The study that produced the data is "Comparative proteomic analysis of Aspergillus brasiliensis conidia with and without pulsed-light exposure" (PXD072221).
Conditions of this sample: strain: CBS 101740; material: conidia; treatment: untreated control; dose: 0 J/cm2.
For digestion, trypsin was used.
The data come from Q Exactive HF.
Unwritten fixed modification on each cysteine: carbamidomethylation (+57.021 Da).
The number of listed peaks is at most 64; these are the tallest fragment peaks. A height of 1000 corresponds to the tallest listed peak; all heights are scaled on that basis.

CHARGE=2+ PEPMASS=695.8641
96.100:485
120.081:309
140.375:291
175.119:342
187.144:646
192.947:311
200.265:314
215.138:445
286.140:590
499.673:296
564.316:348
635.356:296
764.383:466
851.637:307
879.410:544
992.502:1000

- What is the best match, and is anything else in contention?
  VGEILDEALFER [99%]

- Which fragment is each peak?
  992.502 y8
286.140 b3
879.410 y7
764.383 y6
564.316 y4
175.119 y1
120.081 Imm-F
635.356 y5